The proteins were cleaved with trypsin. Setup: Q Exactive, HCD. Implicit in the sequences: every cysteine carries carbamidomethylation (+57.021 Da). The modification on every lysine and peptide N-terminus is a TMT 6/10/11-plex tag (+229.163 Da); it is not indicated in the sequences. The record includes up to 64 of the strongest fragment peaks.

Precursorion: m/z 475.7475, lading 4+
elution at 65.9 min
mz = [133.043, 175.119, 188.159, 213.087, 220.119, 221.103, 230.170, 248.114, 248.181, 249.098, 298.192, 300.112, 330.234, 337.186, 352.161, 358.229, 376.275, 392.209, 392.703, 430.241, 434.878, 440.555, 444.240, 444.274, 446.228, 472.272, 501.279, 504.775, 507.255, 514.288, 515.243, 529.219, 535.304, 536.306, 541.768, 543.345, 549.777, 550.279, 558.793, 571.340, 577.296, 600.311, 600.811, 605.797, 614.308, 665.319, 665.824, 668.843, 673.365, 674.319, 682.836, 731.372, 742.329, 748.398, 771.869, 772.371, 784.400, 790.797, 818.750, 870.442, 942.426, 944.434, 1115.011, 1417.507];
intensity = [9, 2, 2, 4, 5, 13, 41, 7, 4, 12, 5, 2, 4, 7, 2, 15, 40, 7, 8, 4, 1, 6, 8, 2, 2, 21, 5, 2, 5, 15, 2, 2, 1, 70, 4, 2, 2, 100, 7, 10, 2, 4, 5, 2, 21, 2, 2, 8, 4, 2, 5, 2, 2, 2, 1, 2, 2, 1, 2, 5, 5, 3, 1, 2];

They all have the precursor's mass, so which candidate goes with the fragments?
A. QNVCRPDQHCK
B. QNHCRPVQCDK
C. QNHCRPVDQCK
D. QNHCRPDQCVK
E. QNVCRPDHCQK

A. Looking at matched b and y ions, we get 15 for A, 4 for B, 6 for C, 4 for D and 10 for E.

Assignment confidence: high, 99%
Fragment ions: 133.043 is imm. C(cam); 213.087 is int(PD); 230.170 is intact tag; 330.234 is a1; 337.186 is y3(2+); 358.229 is b1; 376.275 is y1; 392.703 is y4-17(2+); 444.240 is b5(2+); 444.274 is a2; 472.272 is b2; 507.255 is y6(2+); 529.219 is int(CRPD); 536.306 is y2; 541.768 is b7-17(2+); 543.345 is a3; 550.279 is b7(2+); 571.340 is b3; 605.797 is b8-17(2+); 614.308 is b8(2+); 665.319 is y8(2+); 665.824 is y8(2+)+i; 673.365 is y3; 674.319 is b9-17(2+); 682.836 is b9(2+); 731.372 is b4; 771.869 is y10(2+); 772.371 is y10(2+)+i; 784.400 is y4-17; 870.442 is b5-17